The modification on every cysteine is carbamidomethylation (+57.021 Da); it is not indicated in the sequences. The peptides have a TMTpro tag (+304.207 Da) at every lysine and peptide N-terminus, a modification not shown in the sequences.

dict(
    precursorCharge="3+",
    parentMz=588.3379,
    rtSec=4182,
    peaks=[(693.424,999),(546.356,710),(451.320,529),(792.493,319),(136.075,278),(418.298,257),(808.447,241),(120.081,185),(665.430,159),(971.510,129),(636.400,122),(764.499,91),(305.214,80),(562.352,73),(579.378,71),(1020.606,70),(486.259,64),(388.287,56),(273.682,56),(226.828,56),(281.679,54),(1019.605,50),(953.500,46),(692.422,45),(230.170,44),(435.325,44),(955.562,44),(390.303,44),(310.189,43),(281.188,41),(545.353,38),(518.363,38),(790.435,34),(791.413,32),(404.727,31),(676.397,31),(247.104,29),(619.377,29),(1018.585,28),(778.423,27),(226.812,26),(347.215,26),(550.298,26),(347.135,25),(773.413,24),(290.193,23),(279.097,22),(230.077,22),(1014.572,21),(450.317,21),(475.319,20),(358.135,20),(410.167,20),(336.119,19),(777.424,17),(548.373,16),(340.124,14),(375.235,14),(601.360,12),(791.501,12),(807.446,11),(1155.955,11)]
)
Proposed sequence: LQFVYN[+0.9840]GGQK
ID confidence: likely
Observed mass: 1761.992 Da
Peak labels: 451.320 (y1 +K) | 579.378 (y2 +Q) | 290.193 (y2^2) | 636.400 (y3 +G) | 347.215 (y4^2 +G) | 808.447 (y5 +N[+0.9840]) | 404.727 (y5^2) | 971.510 (y6 +Y) | 486.259 (y6^2) | 418.298 (b1 +L) | 546.356 (b2 +Q) | 693.424 (b3 +F) | 792.493 (b4 +V) | 955.562 (b5 +Y) | 562.352 (y2-NH3) | 281.679 (y2-NH3^2) | 619.377 (y3-NH3) | 310.189 (y3-NH3^2) | 791.413 (y5-NH3) | 676.397 (b3-NH3) | 390.303 (a1) | 518.363 (a2) | 665.430 (a3) | 764.499 (a4) | 230.077 (int(N[+0.9840]GG)) | 279.097 (int(YN[+0.9840])) | 336.119 (int(YN[+0.9840]G)) | 358.135 (int(N[+0.9840]GGQ)) | 120.081 (imm F) | 136.075 (imm Y) | 305.214 (intact tag)

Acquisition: The protein sample was treated with trypsin for digestion. The instrument used was Orbitrap Fusion Lumos.